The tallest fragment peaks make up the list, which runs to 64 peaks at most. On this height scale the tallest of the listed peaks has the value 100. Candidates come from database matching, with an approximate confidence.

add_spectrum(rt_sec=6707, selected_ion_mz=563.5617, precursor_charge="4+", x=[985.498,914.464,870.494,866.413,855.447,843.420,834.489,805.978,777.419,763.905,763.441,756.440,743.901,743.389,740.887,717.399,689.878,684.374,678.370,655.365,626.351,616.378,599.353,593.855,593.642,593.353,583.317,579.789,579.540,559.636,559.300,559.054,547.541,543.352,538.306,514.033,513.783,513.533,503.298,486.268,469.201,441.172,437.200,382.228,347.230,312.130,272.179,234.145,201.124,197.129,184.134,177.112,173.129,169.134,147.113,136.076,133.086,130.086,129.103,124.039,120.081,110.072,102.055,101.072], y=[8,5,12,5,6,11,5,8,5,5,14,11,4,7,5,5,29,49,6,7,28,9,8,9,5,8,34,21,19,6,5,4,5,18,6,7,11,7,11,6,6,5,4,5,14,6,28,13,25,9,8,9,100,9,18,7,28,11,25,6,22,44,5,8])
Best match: TVSSHEVFLQRLSSHPVLSK
Est. probability: 0.99
Elemental formula: C100H163N29O30
Explained intensity: 57%
Bond coverage: 10 of 19
Taxon: Homo sapiens
Precursor neutral mass: 2250.218 Da
Residues whose order the peaks leave open: S4-H5, F8-H15, P16-V17
What each peak is: 173.129 -> a2 | 684.374 -> y18 3+ | 110.072 -> imm H | 272.179 -> y5 2+ | 201.124 -> b2 | 129.103 -> y1-H2O | 120.081 -> imm F | 543.352 -> y5 | 147.113 -> y1 | 347.230 -> y3 | 234.145 -> y2 | 870.494 -> y15 2+ | 130.086 -> y1-NH3 | 513.783 -> y18 4+ M+1 | 756.440 -> y13 2+ | 169.134 -> int(PV-CO) | 197.129 -> int(PV) | 805.978 -> y14 2+ | 101.072 -> imm Q | 514.033 -> y18 4+ M+2 | 513.533 -> y18 4+ | 655.365 -> y17 3+ | 312.130 -> int(SSH) | 102.055 -> imm E | 441.172 -> int(SSHE) | 559.300 -> precursor-NH3 4+ | 717.399 -> y19 3+ | 559.054 -> precursor-H2O 4+

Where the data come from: Sample origin: Homo sapiens. Conditions of this sample: method: Q Exactive, LC-MS/MS. Protease used: trypsin. Peptide fragmentation: HCD.